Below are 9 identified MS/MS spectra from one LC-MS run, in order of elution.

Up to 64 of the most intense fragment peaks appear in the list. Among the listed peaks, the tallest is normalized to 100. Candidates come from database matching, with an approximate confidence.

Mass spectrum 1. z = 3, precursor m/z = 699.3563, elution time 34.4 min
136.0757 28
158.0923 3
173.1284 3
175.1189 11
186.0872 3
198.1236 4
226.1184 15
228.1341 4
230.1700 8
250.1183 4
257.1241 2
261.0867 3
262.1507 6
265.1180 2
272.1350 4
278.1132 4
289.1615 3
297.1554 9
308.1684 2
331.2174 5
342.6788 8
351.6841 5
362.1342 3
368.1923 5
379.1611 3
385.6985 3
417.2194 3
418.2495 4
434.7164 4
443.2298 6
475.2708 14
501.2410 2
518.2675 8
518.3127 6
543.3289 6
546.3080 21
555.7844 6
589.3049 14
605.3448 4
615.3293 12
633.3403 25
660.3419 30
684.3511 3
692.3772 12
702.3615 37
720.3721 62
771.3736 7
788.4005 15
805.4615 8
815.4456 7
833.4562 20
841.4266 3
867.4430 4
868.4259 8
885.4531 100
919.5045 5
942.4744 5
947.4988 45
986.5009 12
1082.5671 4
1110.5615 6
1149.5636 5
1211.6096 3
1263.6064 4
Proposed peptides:
- [+229.1629]-TSGASSINYTPQAATQNR: 99%
Elemental formula: C84[13C]4H143N26[15N]O32
Ion assignments:
136.0757: immonium Y
158.0923: y1-NH3
175.1189: y1
198.1236: int PQ-CO
226.1184: int PQ
228.1341: int IN
230.1700: tag ion
250.1183: int NY-CO
265.1180: int YT
272.1350: y2-NH3
278.1132: int NY
289.1615: y2
297.1554: int PQA
331.2174: b1
368.1923: int PQAA
379.1611: int NYT
385.6985: y7-H2O++
417.2194: y3
418.2495: b2
434.7164: y8-NH3++
443.2298: y8++
475.2708: b3
501.2410: y4-NH3
518.2675: y4
518.3127: a4
546.3080: b4
589.3049: y5
605.3448: a5
615.3293: b5-H2O
633.3403: b5
660.3419: y6
692.3772: a6
702.3615: b6-H2O
720.3721: b6
771.3736: y7-NH3
788.4005: y7
805.4615: a7
815.4456: b7-H2O
833.4562: b7
867.4430: y8-H2O
868.4259: y8-NH3
885.4531: y8
919.5045: a8
947.4988: b8
986.5009: y9
1082.5671: a9
1110.5615: b9
1149.5636: y10
1211.6096: b10
1263.6064: y11

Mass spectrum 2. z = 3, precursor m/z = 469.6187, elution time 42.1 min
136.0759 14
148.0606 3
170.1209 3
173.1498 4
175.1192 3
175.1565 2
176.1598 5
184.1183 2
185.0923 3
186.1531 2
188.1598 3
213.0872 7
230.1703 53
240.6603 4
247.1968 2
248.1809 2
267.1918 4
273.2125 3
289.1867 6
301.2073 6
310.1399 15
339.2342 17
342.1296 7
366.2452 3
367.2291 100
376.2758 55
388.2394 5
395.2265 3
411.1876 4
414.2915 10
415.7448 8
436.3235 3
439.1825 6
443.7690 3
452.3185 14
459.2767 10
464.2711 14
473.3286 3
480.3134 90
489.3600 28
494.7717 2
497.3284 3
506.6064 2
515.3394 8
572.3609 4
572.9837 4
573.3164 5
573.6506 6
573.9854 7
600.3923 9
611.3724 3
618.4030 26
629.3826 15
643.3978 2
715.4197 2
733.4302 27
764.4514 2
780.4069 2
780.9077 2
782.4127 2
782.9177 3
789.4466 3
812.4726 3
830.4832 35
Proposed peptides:
- [+229.1629]-HLPPDELK[+229.1629]: 99%
Elemental formula: C59[13C]8H109N13[15N]2O17
Ion assignments:
184.1183: b1++
185.0923: int PD-CO
213.0872: int PD
230.1703: tag ion
240.6603: b2++
289.1867: b3++
310.1399: int PPD
339.2342: a1
342.1296: int PDE
367.2291: b1
376.2758: y1
395.2265: b5++
415.7448: y5++
439.1825: int PPDE
452.3185: a2
464.2711: y6++
480.3134: b2
489.3600: y2
600.3923: y3-H2O
618.4030: y3
715.4197: y4-H2O
733.4302: y4
789.4466: b5
812.4726: y5-H2O
830.4832: y5

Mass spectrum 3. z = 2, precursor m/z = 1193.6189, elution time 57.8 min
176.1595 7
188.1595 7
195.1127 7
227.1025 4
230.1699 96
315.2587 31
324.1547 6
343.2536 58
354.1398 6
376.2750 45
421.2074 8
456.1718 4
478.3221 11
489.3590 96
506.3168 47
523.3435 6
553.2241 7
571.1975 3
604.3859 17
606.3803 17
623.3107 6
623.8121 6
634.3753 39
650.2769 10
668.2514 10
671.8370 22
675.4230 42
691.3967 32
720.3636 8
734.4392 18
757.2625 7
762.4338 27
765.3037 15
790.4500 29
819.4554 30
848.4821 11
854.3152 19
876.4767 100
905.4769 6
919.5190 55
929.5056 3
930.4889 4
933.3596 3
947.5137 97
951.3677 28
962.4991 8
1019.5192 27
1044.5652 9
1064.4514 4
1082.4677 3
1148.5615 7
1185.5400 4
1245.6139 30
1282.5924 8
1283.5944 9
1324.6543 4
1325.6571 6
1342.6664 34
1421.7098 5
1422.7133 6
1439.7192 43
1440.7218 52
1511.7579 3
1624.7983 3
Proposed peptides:
- [+229.1629]-LYQGAGGAPPPEGGDDADLK[+229.1629]: 99%
Elemental formula: C99[13C]8H166N24[15N]2O35
Ion assignments:
195.1127: int PP
227.1025: int PE
230.1699: tag ion
315.2587: a1
324.1547: int PPE
343.2536: b1
376.2750: y1
421.2074: int PPPE
456.1718: int PEGGD
478.3221: a2
489.3590: y2
506.3168: b2
553.2241: int PPEGGD
571.1975: int PEGGDD
604.3859: y3
606.3803: a3
623.3107: y10++
623.8121: y10++ isotope
634.3753: b3
671.8370: y11++
675.4230: y4
691.3967: b4
720.3636: y12++
734.4392: a5
762.4338: b5
790.4500: y5
819.4554: b6
848.4821: a7
876.4767: b7
905.4769: y6
919.5190: a8
929.5056: b8-H2O
930.4889: b8-NH3
947.5137: b8
962.4991: y7
1019.5192: y8
1044.5652: b9
1148.5615: y9
1245.6139: y10
1324.6543: y11-H2O
1325.6571: y11-H2O isotope
1342.6664: y11
1421.7098: y12-H2O
1422.7133: y12-H2O isotope
1439.7192: y12
1440.7218: y12 isotope
1624.7983: y15

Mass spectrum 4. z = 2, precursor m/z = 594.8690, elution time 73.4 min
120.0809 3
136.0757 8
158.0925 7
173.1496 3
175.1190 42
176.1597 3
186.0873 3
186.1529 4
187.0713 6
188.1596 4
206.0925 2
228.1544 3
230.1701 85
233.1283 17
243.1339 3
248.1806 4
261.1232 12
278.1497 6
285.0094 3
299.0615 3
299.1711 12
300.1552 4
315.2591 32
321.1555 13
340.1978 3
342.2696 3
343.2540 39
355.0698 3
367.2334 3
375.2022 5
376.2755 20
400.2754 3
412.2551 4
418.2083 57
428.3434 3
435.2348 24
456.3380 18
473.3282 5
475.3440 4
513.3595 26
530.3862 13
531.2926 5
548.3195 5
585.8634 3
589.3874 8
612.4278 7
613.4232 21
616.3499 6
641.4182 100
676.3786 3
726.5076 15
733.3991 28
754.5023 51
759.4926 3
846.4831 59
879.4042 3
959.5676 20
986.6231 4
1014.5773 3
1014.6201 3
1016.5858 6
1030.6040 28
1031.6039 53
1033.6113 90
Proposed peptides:
- [+229.1629]-ILGQIPYR: 99%
Elemental formula: C53[13C]4H94N13[15N]O13
Ion assignments:
136.0757: immonium Y
158.0925: y1-NH3
175.1190: y1
186.0873: int GQ
230.1701: tag ion
233.1283: int PY-CO
261.1232: int PY
299.1711: int LGQ
315.2591: a1
321.1555: y2-NH3
343.2540: b1
412.2551: int LGQI
418.2083: y3-NH3
428.3434: a2
435.2348: y3
456.3380: b2
513.3595: b3
531.2926: y4-NH3
548.3195: y4
585.8634: prec-H2O++
613.4232: a4
641.4182: b4
676.3786: y5
726.5076: a5
733.3991: y6
754.5023: b5
846.4831: y7
986.6231: a7
1014.6201: b7

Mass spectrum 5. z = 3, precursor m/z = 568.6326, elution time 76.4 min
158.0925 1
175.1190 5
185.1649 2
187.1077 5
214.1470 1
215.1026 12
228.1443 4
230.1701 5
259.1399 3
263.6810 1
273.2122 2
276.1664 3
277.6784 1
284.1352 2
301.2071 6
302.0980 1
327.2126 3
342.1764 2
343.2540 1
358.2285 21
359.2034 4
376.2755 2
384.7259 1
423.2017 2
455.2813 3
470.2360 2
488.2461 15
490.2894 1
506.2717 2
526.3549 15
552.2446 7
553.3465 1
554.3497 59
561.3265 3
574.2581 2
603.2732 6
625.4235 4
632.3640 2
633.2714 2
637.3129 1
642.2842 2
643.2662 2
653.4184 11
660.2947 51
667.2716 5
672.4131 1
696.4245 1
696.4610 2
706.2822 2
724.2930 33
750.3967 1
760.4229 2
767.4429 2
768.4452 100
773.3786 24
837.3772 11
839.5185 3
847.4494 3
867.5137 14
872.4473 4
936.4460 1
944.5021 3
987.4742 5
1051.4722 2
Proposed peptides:
- [+229.1629]-AGPVVDVLGDEM[+15.9949]TR: 99%
Elemental formula: C69[13C]4H123N18[15N]O25S
Ion assignments:
158.0925: y1-NH3
175.1190: y1
187.1077: int VD-CO
215.1026: int VD
230.1701: tag ion
259.1399: y2-NH3
273.2122: a1
276.1664: y2
301.2071: b1
302.0980: int GDE
358.2285: b2
359.2034: y3-CH4SO
423.2017: y3
455.2813: b3
488.2461: y4-CH4SO
526.3549: a4
552.2446: y4
554.3497: b4
603.2732: y5-CH4SO
625.4235: a5
653.4184: b5
660.2947: y6-CH4SO
667.2716: y5
706.2822: y6-H2O
724.2930: y6
768.4452: b6
773.3786: y7-CH4SO
837.3772: y7
839.5185: a7
867.5137: b7
872.4473: y8-CH4SO
936.4460: y8
987.4742: y9-CH4SO
1051.4722: y9

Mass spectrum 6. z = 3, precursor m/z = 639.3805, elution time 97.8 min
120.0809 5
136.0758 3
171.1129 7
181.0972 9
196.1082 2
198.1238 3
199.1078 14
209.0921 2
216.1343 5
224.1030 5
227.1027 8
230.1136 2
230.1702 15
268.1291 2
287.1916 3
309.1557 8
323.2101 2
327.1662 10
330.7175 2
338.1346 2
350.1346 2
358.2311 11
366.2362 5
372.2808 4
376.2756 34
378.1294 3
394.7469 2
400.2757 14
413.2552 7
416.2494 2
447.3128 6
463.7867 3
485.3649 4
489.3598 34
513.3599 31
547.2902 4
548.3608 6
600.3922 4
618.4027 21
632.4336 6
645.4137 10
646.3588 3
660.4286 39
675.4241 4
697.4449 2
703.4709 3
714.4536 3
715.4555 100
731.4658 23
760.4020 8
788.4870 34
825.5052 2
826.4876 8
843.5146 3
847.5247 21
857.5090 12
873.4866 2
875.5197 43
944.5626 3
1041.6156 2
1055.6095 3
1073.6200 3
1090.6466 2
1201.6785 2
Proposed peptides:
- [+229.1629]-GLLFAGSPTQPELK[+229.1629]: 99%
Elemental formula: C83[13C]8H148N18[15N]2O24
Ion assignments:
120.0809: immonium F
171.1129: int PT-CO
181.0972: int PT-H2O
199.1078: int PT
209.0921: int PE-H2O
227.1027: int PE
230.1136: int TQ
230.1702: tag ion
287.1916: b1
309.1557: int PTQ-H2O
327.1662: int PTQ
358.2311: y4++
372.2808: a2
376.2756: y1
400.2757: b2
413.2552: y5-H2O++
485.3649: a3
489.3598: y2
513.3599: b3
600.3922: y3-H2O
618.4027: y3
632.4336: a4
660.4286: b4
697.4449: y4-H2O
703.4709: a5
715.4555: y4
731.4658: b5
788.4870: b6
825.5052: y5-H2O
826.4876: y5-NH3
843.5146: y5
847.5247: a7
857.5090: b7-H2O
875.5197: b7
944.5626: y6
1041.6156: y7
1055.6095: b9-H2O
1073.6200: b9
1201.6785: b10

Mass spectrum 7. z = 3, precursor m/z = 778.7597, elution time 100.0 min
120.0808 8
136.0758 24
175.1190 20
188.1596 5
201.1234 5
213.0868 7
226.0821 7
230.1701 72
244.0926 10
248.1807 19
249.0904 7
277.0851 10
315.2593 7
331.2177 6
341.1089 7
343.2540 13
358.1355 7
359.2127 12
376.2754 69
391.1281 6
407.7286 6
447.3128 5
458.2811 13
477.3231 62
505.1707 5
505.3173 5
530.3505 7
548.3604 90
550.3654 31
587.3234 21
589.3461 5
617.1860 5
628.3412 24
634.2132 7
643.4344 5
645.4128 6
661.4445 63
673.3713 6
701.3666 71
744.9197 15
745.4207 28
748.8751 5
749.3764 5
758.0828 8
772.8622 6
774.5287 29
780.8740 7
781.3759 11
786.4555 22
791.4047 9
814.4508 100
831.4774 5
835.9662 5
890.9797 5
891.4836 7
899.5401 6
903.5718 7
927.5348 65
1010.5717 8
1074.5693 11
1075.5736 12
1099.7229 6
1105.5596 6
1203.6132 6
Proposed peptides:
- [+229.1629]-EVENLIM[+15.9949]ENNELLATK[+229.1629]: 99%
Elemental formula: C95[13C]8H174N22[15N]2O34S
Ion assignments:
226.0821: int EN-H2O
230.1701: tag ion
244.0926: int EN
249.0904: int M[+15.9949]E-CO
277.0851: int M[+15.9949]E
331.2177: a1
358.1355: int ENN
359.2127: b1
376.2754: y1
391.1281: int M[+15.9949]EN
458.2811: b2
477.3231: y2
505.1707: int M[+15.9949]ENN
530.3505: y3-H2O
548.3604: y3
587.3234: b3
643.4344: y4-H2O
661.4445: y4
673.3713: a4
701.3666: b4
774.5287: y5
786.4555: a5
814.4508: b5
899.5401: a6
903.5718: y6
927.5348: b6
1010.5717: b7-CH4SO
1074.5693: b7
1075.5736: b7 isotope
1203.6132: b8

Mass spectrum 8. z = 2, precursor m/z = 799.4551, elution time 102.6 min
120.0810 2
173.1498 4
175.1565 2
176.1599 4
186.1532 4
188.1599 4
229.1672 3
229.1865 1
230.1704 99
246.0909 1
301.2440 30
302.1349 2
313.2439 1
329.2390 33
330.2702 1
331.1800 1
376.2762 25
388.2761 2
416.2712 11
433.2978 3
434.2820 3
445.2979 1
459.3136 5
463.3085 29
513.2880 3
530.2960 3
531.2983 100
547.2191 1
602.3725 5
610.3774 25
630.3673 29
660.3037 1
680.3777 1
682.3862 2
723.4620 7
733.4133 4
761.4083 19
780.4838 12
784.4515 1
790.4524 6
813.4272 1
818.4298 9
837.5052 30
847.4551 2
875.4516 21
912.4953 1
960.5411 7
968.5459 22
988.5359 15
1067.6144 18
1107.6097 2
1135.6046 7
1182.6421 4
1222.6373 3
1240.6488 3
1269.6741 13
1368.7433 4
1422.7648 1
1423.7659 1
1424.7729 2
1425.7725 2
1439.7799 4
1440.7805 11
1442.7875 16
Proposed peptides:
- [+229.1629]-VSDVMGGLFSK[+229.1629]: 99%
Elemental formula: C66[13C]8H122N14[15N]2O20S
Ion assignments:
120.0810: immonium F
230.1704: tag ion
246.0909: int MGG
301.2440: a1
302.1349: int SDV
329.2390: b1
376.2762: y1
388.2761: a2
416.2712: b2
445.2979: y2-H2O
463.3085: y2
513.2880: b3-H2O
531.2983: b3
602.3725: a4
610.3774: y3
630.3673: b4
723.4620: y4
733.4133: a5
761.4083: b5
780.4838: y5
790.4524: prec-H2O++
818.4298: b6
837.5052: y6
847.4551: a7
875.4516: b7
960.5411: a8
968.5459: y7
988.5359: b8
1067.6144: y8
1107.6097: a9
1135.6046: b9
1182.6421: y9
1222.6373: b10
1269.6741: y10

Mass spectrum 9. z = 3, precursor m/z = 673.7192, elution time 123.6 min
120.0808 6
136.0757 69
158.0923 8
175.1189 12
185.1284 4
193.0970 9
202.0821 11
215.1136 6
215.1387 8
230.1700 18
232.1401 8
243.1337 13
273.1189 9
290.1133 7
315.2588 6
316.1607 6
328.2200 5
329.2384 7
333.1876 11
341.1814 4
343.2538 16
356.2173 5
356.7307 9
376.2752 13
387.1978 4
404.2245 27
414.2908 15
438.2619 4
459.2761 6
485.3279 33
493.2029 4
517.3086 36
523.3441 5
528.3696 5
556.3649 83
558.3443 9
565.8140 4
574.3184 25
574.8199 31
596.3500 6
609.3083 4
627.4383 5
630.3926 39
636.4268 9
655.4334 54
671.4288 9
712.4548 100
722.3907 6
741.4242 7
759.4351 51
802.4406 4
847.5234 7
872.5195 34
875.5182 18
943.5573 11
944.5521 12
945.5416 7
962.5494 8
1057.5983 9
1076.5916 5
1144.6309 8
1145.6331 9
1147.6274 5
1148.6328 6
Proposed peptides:
- [+229.1629]-LAAAVGYSNALEIIATGR: 99%
Elemental formula: C87[13C]4H152N23[15N]O27
Ion assignments:
136.0757: immonium Y
158.0923: y1-NH3
175.1189: y1
185.1284: int AL
202.0821: int SN
215.1136: y2-NH3
215.1387: int LE-CO
230.1700: tag ion
232.1401: y2
243.1337: int LE
273.1189: int SNA
315.2588: a1
316.1607: y3-NH3
333.1876: y3
343.2538: b1
356.2173: int LEI
387.1978: y4-NH3
404.2245: y4
414.2908: b2
485.3279: b3
517.3086: y5
528.3696: a4
556.3649: b4
627.4383: a5
630.3926: y6
655.4334: b5
712.4548: b6
741.4242: y7-H2O
759.4351: y7
847.5234: a7
872.5195: y8
875.5182: b7
943.5573: y9
944.5521: y9 isotope
962.5494: b8
1057.5983: y10
1076.5916: b9
1144.6309: y11
1145.6331: y11 isotope
1147.6274: b10
1148.6328: b10 isotope

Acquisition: This sample is of Drosophila melanogaster origin. The sample: run type: fraction series; strain: w1118; material: thorax (skeletal muscle), male; mixed conditions: age 1 week and 8 weeks; fraction: 12. The peptides come from proteins digested with trypsin. The mass spectrometer used was Orbitrap Fusion, with HCD as the fragmentation method.